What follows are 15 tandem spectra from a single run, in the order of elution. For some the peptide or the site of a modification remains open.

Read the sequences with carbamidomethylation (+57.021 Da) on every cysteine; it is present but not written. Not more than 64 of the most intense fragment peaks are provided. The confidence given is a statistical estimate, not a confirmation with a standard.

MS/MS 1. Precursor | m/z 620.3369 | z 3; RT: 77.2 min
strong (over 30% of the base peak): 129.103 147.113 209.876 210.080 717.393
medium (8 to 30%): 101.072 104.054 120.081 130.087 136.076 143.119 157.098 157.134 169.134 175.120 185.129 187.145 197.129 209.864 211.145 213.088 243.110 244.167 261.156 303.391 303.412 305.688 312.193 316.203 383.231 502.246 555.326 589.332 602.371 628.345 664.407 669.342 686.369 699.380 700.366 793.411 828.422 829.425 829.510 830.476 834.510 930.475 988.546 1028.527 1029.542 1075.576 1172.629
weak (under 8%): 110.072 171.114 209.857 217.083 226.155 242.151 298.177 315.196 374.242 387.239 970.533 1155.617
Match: ALKQNMPSGTIQNTLNK as its M+1 isotope
P(correct): 99%
Not ruled out: nothing close
Fragment matches:
Imm-Q 101.07
Imm-M 104.05
y1-H2O 129.10
y1-NH3 130.09
y1 147.11
a2 157.13
b2 185.13
y2 261.16
y3 374.24
KQNM internal 502.25
b5 555.33
y5 589.33
b6-NH3 669.34
b6 686.37
y6-H2O 699.38
y6-NH3 700.37
y6 717.39
y7 830.48
y9-H2O 970.53
y9 988.55
b10 1028.53
y10 1075.58
y11 1172.63

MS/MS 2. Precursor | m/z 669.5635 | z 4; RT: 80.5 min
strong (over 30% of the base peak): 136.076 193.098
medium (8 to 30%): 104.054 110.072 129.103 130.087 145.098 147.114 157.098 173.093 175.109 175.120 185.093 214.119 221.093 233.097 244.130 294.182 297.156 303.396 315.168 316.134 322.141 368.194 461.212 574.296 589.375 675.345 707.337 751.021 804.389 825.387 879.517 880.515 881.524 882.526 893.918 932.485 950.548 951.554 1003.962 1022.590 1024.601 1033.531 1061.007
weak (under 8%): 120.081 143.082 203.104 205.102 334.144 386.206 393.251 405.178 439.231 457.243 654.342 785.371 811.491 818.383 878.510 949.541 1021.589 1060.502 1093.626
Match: GYTTMLGYHDDEEKTKETIGNDR as its M+2 isotope
P(correct): 99%
Not ruled out: nothing close
Fragment matches:
Imm-M 104.05
Imm-H 110.07
Imm-Y 136.08
TT-CO internal 175.11
y1 175.12
TT-H2O internal 185.09
a2 193.10
TT internal 203.10
TM-CO internal 205.10
b2 221.09
TM internal 233.10
TTM-H2O internal 316.13
b3 322.14
TTM internal 334.14
TIGN internal 386.21
b4-H2O 405.18
y4 461.21
y5 574.30
y6 675.35
y18+++ 707.34
y19+++ 751.02
y7 804.39
y21+++ 818.38
y14++ 825.39
y15++ 893.92
y8 932.49
y17++ 1003.96
y9 1033.53
y18++ 1060.50
y18++ iso1 1061.01

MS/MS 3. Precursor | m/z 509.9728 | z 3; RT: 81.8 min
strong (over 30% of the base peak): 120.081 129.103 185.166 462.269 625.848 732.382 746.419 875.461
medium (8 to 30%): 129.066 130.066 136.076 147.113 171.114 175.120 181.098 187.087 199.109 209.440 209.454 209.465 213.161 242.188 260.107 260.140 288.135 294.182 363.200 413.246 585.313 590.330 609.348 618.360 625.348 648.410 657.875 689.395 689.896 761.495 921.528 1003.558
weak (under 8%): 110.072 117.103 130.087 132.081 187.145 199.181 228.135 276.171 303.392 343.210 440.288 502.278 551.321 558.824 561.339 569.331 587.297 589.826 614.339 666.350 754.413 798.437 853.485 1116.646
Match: IVPTLKEGAGVVTSR as its M+1 isotope
P(correct): 99%
Not ruled out: nothing close
Fragment matches:
y1 175.12
a2 185.17
b2 213.16
AGV internal 228.14
y3 363.20
PTLK internal 440.29
y4 462.27
y10++ 502.28
y11++ 558.82
y5 561.34
PTLKE internal 569.33
y12++ 609.35
y6 618.36
y13++ 657.88
y7 689.40
y8 746.42
y9 875.46
y10 1003.56
y11 1116.65

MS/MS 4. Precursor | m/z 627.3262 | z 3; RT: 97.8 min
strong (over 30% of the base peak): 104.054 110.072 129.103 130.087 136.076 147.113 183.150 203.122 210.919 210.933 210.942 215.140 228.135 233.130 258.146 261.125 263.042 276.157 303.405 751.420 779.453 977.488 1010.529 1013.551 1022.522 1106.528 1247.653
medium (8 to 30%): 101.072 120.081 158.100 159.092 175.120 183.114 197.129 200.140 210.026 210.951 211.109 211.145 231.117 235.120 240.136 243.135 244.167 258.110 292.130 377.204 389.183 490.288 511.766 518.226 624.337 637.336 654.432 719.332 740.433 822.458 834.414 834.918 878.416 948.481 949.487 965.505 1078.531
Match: LPYQEPHSWIHLTEK as its M+2 isotope
P(correct): 98%
Not ruled out: nothing close
Fragment matches:
Imm-Q 101.07
Imm-H 110.07
y1-H2O 129.10
y1-NH3 130.09
Imm-Y 136.08
y1 147.11
Imm-W 159.09
a2 183.15
b2 211.15
y2-H2O 258.15
y2 276.16
y3 377.20
PYQ internal 389.18
y4 490.29
PYQE internal 518.23
y10++ 624.34
y6 740.43
y13++ 834.41
y13++ iso1 834.92
y8 1013.55
y10 1247.65

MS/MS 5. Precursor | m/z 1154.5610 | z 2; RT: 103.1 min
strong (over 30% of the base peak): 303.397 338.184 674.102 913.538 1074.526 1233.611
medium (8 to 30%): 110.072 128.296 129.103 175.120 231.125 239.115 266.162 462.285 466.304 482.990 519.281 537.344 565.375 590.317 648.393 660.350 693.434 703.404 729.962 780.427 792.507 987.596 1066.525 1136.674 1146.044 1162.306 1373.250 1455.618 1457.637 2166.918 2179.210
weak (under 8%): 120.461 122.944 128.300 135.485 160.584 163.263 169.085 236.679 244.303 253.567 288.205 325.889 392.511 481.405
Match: KHTLSWVCNDNGDITLDYR as its M+1 isotope
P(correct): 90%
Not ruled out: nothing close
Fragment matches:
Imm-H 110.07
y1 175.12
b2 266.16
y2 338.18
b4-H2O 462.29
y6 780.43
y9 1066.53
y12 1455.62

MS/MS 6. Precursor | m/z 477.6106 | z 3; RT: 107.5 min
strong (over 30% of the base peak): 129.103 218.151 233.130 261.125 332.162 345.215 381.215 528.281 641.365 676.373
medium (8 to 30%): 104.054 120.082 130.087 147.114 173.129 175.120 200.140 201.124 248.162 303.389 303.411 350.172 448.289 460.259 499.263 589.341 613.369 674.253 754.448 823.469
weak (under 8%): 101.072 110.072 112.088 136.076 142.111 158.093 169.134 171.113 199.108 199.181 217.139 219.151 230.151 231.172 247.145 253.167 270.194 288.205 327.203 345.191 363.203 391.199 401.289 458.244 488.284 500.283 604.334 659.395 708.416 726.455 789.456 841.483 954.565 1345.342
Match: LREELLSIMPTK as its M+1 isotope
P(correct): 99%
Not ruled out: nothing close
Fragment matches:
Imm-M 104.05
Imm-R-NH3 112.09
y1-H2O 129.10
y1-NH3 130.09
y1 147.11
y2-H2O 230.15
y2 248.16
b2-NH3 253.17
b2 270.19
y3-H2O 327.20
y3 345.22
y4-H2O 458.24
a4 500.28
b4 528.28
y5 589.34
a5 613.37
b5 641.37
y6 676.37
a6 726.46
b6 754.45
y7 789.46
b7-H2O 823.47
b7 841.48
b8 954.57

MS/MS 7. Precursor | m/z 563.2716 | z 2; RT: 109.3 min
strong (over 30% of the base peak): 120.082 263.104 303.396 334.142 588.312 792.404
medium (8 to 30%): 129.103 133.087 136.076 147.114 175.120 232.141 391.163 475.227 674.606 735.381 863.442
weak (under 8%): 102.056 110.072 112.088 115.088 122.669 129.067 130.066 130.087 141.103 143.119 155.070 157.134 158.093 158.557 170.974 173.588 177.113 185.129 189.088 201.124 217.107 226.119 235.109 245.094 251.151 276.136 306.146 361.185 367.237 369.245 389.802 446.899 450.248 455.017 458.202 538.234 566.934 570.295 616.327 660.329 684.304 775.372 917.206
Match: [+27.9949]-YAAGFLNEGR
P(correct): 90%
Not ruled out: nothing close
Fragment matches:
Imm-E 102.06
Imm-R-NH3 112.09
Imm-F 120.08
AG internal 129.07
Imm-Y 136.08
y1-NH3 158.09
y1 175.12
y2 232.14
a2 235.11
b2-H2O 245.09
b2 263.10
AGF internal 276.14
a3 306.15
b3 334.14
y3 361.19
b4 391.16
y4-NH3 458.20
y4 475.23
b5 538.23
y5 588.31
y6 735.38
y7-NH3 775.37
y7 792.40
y8 863.44

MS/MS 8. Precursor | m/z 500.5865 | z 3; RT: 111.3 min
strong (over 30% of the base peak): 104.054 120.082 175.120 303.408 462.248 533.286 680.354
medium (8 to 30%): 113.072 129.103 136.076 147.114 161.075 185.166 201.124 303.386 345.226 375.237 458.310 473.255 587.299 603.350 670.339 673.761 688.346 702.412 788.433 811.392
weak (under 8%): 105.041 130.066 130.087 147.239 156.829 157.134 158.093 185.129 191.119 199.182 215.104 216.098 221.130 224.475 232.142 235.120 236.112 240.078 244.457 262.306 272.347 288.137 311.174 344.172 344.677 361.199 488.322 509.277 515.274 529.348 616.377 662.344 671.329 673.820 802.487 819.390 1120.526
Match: KMNVNTMFATWR as its M+1 isotope
P(correct): 99%
Not ruled out: nothing close
Fragment matches:
Imm-M 104.05
Imm-F 120.08
y1-NH3 158.09
y1 175.12
NT internal 216.10
TW internal 288.14
y2-NH3 344.17
b6++ 344.68
y2 361.20
y3 462.25
b4 473.26
y4-H2O 515.27
y4 533.29
b5 587.30
y5-H2O 662.34
b6-H2O 670.34
y5 680.35
b6 688.35
y6 811.39
b7 819.39
b10-H2O 1120.53

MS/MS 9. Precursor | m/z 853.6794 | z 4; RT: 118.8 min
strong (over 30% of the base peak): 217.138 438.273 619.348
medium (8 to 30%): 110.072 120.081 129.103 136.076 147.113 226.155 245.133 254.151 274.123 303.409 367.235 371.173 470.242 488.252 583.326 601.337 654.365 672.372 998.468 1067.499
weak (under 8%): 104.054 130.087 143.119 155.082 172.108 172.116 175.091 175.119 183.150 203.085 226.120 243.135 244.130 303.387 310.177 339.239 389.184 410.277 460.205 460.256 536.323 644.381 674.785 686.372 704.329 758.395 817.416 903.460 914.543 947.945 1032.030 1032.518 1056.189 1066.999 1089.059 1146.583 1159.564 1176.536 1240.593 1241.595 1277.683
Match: MLSDKEIIYALHTHNVRPDSMGSYLNNYK as its M+2 isotope
P(correct): 90%
Not ruled out: nothing close
Fragment matches:
Imm-M 104.05
Imm-H 110.07
y1-H2O 129.10
y1-NH3 130.09
Imm-Y 136.08
y1 147.11
a2 217.14
b2 245.13
y2 310.18
SDKE internal 460.21
b6 704.33
b13++ 758.40
b7 817.42
y16++ 947.95
y17++ 998.47
y18++ 1067.00
y18++ iso1 1067.50
b10-H2O 1146.58
y10 1176.54
y21++ 1240.59
b11 1277.68

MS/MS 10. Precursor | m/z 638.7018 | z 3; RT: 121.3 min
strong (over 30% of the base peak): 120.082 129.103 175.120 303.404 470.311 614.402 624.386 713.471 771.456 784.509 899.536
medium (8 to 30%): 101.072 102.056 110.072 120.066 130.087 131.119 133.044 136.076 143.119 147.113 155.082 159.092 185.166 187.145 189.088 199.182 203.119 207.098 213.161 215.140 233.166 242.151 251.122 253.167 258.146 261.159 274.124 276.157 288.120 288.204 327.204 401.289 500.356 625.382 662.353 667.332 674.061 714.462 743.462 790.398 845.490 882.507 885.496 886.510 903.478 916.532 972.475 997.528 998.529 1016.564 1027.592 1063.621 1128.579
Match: LRLSPGFNQDAVNVILR as its M+2 isotope
P(correct): 99%
Not ruled out: nothing close
Fragment matches:
Imm-Q 101.07
Imm-F 120.08
PG internal 155.08
y1 175.12
VI-CO internal 185.17
VI internal 213.16
b2-NH3 253.17
y2 288.20
NVI internal 327.20
y3 401.29
b4 470.31
y4 500.36
y5 614.40
b6 624.39
y6 713.47
a7 743.46
b7 771.46
y7 784.51
y8-NH3 882.51
b8 885.50
y8 899.54
y9 1027.59
b10 1128.58

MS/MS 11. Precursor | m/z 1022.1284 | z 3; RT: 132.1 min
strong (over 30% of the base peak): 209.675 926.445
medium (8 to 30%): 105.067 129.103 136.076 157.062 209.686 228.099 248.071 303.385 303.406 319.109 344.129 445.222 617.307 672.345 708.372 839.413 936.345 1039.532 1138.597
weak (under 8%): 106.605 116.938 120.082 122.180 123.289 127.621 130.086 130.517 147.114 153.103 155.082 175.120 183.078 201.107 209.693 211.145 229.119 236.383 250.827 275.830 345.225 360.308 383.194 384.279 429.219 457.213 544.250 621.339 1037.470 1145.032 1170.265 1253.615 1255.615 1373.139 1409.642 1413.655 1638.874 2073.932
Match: SCAPMDISKPGVEYDCDVLSMSFEGIR as its M+1 isotope
P(correct): 99%
Not ruled out: nothing close
Fragment matches:
Imm-F 120.08
Imm-Y 136.08
y1 175.12
b2 248.07
b3 319.11
PMD internal 344.13
y3 345.23
PGVE internal 383.19
PMDI internal 457.21
b10++ 544.25
y5 621.34
PMDISK internal 672.35
y6 708.37
y7 839.41
y8 926.45
y18++ 1037.47
y9 1039.53
y10 1138.60
y20++ 1145.03
y11 1253.62
y24++ 1373.14
y12 1413.66
y18 2073.93

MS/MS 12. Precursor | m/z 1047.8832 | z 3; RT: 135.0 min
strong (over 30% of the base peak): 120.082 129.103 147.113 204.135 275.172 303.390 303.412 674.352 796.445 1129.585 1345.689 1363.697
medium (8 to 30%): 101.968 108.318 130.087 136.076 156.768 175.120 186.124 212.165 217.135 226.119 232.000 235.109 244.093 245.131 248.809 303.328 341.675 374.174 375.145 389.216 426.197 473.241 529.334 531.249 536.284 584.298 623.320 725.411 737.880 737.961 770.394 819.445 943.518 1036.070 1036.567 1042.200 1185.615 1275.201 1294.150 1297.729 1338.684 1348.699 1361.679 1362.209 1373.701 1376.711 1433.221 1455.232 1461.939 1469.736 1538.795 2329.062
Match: RLQAAGQAFGEPFEVSILRPSDFSFNAGK as its M+2 isotope
P(correct): 99%
Not ruled out: nothing close
Fragment matches:
Imm-F 120.08
y1-H2O 129.10
y1-NH3 130.09
y1 147.11
y2-H2O 186.12
y2 204.14
PF-CO internal 217.14
FS internal 235.11
PF internal 245.13
y3 275.17
EPF internal 374.17
y4 389.22
PFEV internal 473.24
y5 536.28
y6 623.32
b7 725.41
y7 770.39
b8 796.45
y15++ 819.45
b9 943.52
b19++ 1036.07
b19++ iso1 1036.57
b11 1129.59
b22++ 1185.62
b24-NH3++ 1294.15
y12 1338.68
b13 1373.70
b26++ 1433.22
y14 1538.80

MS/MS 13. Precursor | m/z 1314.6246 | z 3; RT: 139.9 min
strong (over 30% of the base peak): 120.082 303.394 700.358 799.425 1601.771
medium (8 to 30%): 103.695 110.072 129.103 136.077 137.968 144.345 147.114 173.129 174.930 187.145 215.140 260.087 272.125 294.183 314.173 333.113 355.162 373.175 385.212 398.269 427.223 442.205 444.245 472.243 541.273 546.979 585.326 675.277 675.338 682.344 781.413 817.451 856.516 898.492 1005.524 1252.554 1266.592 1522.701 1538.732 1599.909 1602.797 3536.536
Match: VGDSLLDVVVNN[+0.9840]NVDLDGFGACEGTLTCSTCHLIFK as its M+1 isotope
P(correct): 30%
Not ruled out: VGDSLLDVVVNNN[+0.9840]VDLDGFGACEGTLTCSTCHLIFK as its M+1 isotope [30%]; VGDSLLDVVVN[+0.9840]NNVDLDGFGACEGTLTCSTCHLIFK as its M+1 isotope [25%]; VGDSLLDVVVNNNVDLDGFGACEGTLTCSTCHLIFK as its M+2 isotope [5%]
Fragment matches (best match):
Imm-H 110.07
Imm-F 120.08
a2 129.10
y1 147.11
GDS internal 260.09
b3 272.13
y2 294.18
DVV internal 314.17
GDSL internal 373.18
a5 444.25
b5 472.24
b6 585.33
b7-H2O 682.34
b7 700.36
b8-H2O 781.41
b8 799.43
y6 817.45
b9 898.49
y8 1005.52
y10 1266.59

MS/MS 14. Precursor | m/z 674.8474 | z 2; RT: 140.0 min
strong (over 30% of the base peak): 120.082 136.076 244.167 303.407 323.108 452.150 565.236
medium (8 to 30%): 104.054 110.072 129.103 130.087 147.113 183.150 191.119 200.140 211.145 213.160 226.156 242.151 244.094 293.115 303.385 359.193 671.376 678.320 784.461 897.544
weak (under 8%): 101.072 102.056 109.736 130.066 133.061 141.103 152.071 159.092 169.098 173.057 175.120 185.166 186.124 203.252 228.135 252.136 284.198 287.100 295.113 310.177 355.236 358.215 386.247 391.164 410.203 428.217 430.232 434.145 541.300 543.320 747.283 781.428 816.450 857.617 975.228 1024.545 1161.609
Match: [+27.9949]-MYELIQIADPK
P(correct): 90%
Not ruled out: nothing close
Fragment matches:
Imm-Q 101.07
Imm-E 102.06
Imm-M 104.05
y1-H2O 129.10
y1-NH3 130.09
Imm-Y 136.08
y1 147.11
y2-H2O 226.16
IQ internal 242.15
y2 244.17
YE internal 293.12
a2 295.11
b2 323.11
LIQ internal 355.24
y3 359.19
QIAD internal 428.22
y4 430.23
b3-H2O 434.15
b3 452.15
y5 543.32
b4 565.24
y6 671.38
b5 678.32
y7 784.46
y8 897.54

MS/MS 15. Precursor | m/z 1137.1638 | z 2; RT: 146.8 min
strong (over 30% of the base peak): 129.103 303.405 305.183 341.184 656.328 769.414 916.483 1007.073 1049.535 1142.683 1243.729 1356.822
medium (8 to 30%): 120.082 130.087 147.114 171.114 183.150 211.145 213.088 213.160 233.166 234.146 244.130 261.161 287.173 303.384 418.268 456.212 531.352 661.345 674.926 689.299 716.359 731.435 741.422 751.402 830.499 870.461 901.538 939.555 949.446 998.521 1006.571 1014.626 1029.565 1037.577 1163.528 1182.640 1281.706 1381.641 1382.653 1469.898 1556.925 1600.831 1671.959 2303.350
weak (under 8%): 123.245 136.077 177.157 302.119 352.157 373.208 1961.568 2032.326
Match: LFPDKDSLLTGALAVAELIASK as its M+1 isotope
P(correct): 90%
Not ruled out: nothing close
Fragment matches:
Imm-F 120.08
y1-H2O 129.10
y1-NH3 130.09
y1 147.11
AV internal 171.11
PD internal 213.09
a2 233.17
y2 234.15
DK internal 244.13
b2 261.16
y3-H2O 287.17
y3 305.18
PDK internal 341.18
y4 418.27
PDKD internal 456.21
y5 531.35
PDKDSL internal 656.33
b6 716.36
y7 731.44
y8 830.50
y9 901.54
b8 916.48
y20++ 1006.57
y20++ iso1 1007.07
y10 1014.63
b9 1029.57
y12 1142.68
y13 1243.73
y14 1356.82
y15 1469.90
y16 1556.93
y17 1671.96

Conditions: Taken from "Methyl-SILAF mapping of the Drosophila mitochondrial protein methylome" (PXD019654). Sample from Drosophila melanogaster. The sample was digested using trypsin. The spectra were recorded with HCD fragmentation.